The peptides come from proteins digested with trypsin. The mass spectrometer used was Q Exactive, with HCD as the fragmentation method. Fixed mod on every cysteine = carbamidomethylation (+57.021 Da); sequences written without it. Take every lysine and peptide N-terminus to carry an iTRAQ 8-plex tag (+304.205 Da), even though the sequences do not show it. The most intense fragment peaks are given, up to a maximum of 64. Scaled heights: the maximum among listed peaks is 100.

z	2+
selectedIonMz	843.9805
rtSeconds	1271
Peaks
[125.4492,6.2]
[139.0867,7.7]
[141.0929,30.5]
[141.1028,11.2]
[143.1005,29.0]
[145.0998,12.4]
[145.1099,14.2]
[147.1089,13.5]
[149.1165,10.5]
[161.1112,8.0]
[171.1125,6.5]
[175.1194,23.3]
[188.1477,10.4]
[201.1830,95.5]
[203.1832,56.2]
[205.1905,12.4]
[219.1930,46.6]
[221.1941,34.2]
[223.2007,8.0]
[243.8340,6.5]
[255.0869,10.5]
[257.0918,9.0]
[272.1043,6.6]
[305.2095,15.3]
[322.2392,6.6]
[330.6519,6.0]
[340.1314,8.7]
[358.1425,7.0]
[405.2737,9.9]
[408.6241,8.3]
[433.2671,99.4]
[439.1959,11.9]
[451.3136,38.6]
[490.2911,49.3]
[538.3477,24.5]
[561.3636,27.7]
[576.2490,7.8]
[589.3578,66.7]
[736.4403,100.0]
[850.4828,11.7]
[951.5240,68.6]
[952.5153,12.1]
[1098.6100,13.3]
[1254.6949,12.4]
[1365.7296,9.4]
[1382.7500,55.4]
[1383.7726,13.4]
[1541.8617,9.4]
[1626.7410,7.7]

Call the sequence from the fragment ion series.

Charge 2+ and m/z 843.9805 put the neutral mass of the precursor at 1685.946 Da.

In the y series, reading runs from the C-terminus and begins at water plus a proton (19.018):
y1 451.3136: +432.2958 = K(+304.21)
y2 538.3477: +87.0341 = S
y(n) 850.4828: +312.1351 = a gap of unknown composition
y(n) 1098.6100: +248.1272 = a mass that would fit F + T
y(n) 1254.6949: +156.0849 = a mass that would fit R, or G + V
From: last y ion; to: whole peptide (MH+); difference: 432.26 = Q with the terminal +304.21

b ions read from the N-terminal end; the starting point is a proton (1.007):
b1 433.2671: +432.2598 = Q with the terminal +304.21
b2 490.2911: +57.0240 = G
b3 589.3578: +99.0667 = V
b4 736.4403: +147.0825 = F
b6 951.5240: +215.0837 = a mass that would fit N + T, or Q + S

Joining the ladders at b 736.4403 and y 850.4828: 101.04 = T
Joining the ladders at b 951.5240 and y 850.4828: 114.05 = N
Joining the ladders at b 951.5240 and y 538.3477: 198.09 = a mass that would fit P + T

These singly charged ions give only part of the sequence: QGVFTN[198.09 Da]SK.

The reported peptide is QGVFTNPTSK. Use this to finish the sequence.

PT weighs 198.100, for the gap of 198.09.
The whole peptide comes to 1685.956 Da, against 1685.946 measured.

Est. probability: 99%
Annotation: whole tag (305.2095), a1 (405.2737), b1 (433.2671), y1 (451.3136), b2 (490.2911), y2 (538.3477), a3 (561.3636), b3 (589.3578), b4 (736.4403), y5 (850.4828), b6 (951.5240), y7 (1098.6100), y9 (1254.6949)